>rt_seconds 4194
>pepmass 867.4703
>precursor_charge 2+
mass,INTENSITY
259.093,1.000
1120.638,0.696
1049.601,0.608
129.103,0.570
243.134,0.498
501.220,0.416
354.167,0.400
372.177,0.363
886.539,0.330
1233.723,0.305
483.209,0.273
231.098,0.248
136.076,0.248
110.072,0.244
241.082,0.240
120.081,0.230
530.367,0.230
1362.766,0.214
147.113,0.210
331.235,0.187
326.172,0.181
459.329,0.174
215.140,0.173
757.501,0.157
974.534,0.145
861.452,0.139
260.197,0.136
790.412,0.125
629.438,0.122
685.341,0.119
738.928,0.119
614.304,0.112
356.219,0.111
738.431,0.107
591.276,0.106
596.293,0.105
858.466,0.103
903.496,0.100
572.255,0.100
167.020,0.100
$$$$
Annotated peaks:
* 129.103 = y1-H2O
* 136.076 = imm. Y
* 147.113 = y1
* 215.140 = internal EI-CO
* 231.098 = a2
* 241.082 = b2-H2O
* 243.134 = internal EI
* 259.093 = b2
* 260.197 = y2
* 331.235 = y3
* 354.167 = b3-H2O
* 356.219 = internal IEL
* 372.177 = b3
* 459.329 = y4
* 483.209 = b4-H2O
* 501.220 = b4
* 530.367 = y5
* 596.293 = b5-H2O
* 614.304 = b5
* 629.438 = y6
* 685.341 = b6
* 738.431 = y13^2
* 738.928 = y13^2 M+1
* 757.501 = y7
* 858.466 = prec-H2O^2
* 886.539 = y8
* 1049.601 = y9
* 1120.638 = y10
* 1233.723 = y11
* 1362.766 = y12
Candidate: EEIELAYEQVAKALK
Probability correct: 0.99
Modified residues: none | Precursor mass error: +0.8 ppm | Bonds covered: 13 of 14 | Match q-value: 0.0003 | Protein match: Chloride intracellular channel protein 1 (CLIC1, O00299) | Residues: 227-241 | Organism: Homo sapiens | Observed mass: 1732.926 Da | Residues whose order the peaks leave open: none

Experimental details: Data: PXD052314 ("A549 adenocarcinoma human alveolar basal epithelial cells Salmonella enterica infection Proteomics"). Organisms in this study: Escherichia coli and Homo sapiens. Sample details: strain: A549; material: cells. No digest: the peptides were measured without adding a protease. Fragment spectra were generated by HCD and measured on Orbitrap Exploris 480.